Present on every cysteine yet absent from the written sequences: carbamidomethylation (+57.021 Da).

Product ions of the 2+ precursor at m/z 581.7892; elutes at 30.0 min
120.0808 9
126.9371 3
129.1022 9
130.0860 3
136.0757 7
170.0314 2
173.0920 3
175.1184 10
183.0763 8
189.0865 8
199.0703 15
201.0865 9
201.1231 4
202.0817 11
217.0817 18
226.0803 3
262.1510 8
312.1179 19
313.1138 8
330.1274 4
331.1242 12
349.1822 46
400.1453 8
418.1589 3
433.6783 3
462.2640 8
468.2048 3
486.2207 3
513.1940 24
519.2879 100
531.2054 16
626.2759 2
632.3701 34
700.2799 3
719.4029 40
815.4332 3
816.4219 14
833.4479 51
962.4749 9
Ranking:
1. [Acetyl]-ASENSIGISSR (prob. 0.99)
Modifications: acetylation on the N-terminus | Molecular formula: C46H79N15O20 | Mass error: +1.1 ppm | Intensity explained: 90% | Bond coverage: 9 of 10 | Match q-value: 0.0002 | Residues whose order the peaks leave open: A1-S2
Peak annotations: 519.2879 = y5, 833.4479 = y8, 349.1822 = y3, 719.4029 = y7, 632.3701 = y6, 513.1940 = b5-H2O, 312.1179 = b3-H2O, 217.0817 = int(SE), 531.2054 = b5, 199.0703 = int(SE-H2O), 816.4219 = y8-NH3, 331.1242 = int(SEN), 202.0817 = int(NS), 175.1184 = y1, 962.4749 = y9, 201.0865 = b2, 183.0763 = b2-H2O, 462.2640 = y4, 189.0865 = int(SE-CO), 262.1510 = y2, 313.1138 = int(SEN-H2O), 330.1274 = b3, 201.1231 = int(SI), 418.1589 = int(SENS), 815.4332 = y8-H2O, 173.0920 = a2, 626.2759 = b6-H2O

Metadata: The protease here was trypsin. Method used for fragmentation: HCD.